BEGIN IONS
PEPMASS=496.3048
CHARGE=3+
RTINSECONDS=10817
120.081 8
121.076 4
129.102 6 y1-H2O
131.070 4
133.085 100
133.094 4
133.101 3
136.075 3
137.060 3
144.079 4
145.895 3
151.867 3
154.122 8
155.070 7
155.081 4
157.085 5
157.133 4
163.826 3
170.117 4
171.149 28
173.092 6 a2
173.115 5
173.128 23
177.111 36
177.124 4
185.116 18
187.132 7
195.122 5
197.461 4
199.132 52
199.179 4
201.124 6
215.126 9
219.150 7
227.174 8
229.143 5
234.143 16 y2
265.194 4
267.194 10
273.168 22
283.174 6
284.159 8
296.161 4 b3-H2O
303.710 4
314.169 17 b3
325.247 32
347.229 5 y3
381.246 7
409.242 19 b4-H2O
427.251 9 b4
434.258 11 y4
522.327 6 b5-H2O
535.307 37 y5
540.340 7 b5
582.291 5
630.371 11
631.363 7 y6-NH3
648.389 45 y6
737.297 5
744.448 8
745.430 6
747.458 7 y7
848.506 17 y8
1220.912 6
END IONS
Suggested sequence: EALLLVTVLTSLSK, probability 0.99
Mods: none | Elemental formula: C68H123N15O21 | Cleavages seen: 10 of 13 | Species: Homo sapiens | Order not fixed by the main ion series: E1-L3, S13-K14

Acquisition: The sample was taken from Homo sapiens. Enzyme used for proteolysis: trypsin. How were the ions fragmented? By HCD.